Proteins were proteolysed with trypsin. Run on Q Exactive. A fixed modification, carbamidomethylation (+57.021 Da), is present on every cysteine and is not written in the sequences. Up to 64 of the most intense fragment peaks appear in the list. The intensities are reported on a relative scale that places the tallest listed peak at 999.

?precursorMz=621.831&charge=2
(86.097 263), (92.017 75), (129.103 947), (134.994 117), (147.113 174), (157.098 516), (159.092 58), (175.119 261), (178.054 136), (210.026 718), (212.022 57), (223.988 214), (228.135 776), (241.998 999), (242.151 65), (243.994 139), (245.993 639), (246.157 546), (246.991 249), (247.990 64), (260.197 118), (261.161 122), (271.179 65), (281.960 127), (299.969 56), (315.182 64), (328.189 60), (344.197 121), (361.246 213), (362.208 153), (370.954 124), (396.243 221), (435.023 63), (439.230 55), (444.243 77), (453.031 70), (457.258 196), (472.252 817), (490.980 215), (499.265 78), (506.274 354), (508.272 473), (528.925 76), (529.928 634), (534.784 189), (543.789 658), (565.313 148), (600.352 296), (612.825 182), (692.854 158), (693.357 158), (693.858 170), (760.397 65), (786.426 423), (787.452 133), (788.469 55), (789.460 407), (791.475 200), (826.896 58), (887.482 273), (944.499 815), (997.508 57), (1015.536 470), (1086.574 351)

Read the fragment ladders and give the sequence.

Precursor at m/z 621.831 and 2+, hence neutral mass 1241.647 Da.

Beginning at water plus a proton (19.018), read the y ions from the C-terminus:
y1 175.119: +156.101 = R
y2 246.157: +71.038 = A
y4 472.252: +226.095 = possibly E + P
y5 600.352: +128.100 = K
y6 786.426: +186.074 = W
y7 887.482: +101.056 = T
y8 944.499: +57.017 = G
y9 1015.536: +71.037 = A
y10 1086.574: +71.038 = A
From the last y ion to the whole peptide (MH+): 156.08 = possibly G + V

b series from the N-terminal end, starting value H+ (1.007):
b? 157.098: +156.091 = possibly R, or G + V
b? 228.135: +71.037 = A
b? 997.508: +769.373 = a gap, not read here
Beyond the last b ion, up to the whole peptide (MH+, less water): 227.14 = possibly A + R, or L/I + N, or Q + V

These singly charged ions give only part of the sequence: <gap 156.091>AAGTWK<gap 226.095>AR.

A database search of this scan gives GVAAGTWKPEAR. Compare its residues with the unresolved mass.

156.091 Da is GV, whose residues add up to 156.090.
226.095 Da is PE, whose residues add up to 226.095.
Whole peptide: calculated 1241.652 Da, measured 1241.647.

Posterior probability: 99%
Labelled peaks: 129.103 a2; 157.098 b2; 159.092 imm. W; 175.119 y1; 228.135 b3; 242.151 internal VAA; 246.157 y2; 315.182 internal WK; 439.230 b6-H2O; 444.243 y7++; 472.252 y4; 499.265 b10++; 508.272 y9++; 534.784 b11++; 543.789 y10++; 600.352 y5; 612.825 p-H2O++; 786.426 y6; 887.482 y7; 944.499 y8; 997.508 b10; 1015.536 y9; 1086.574 y10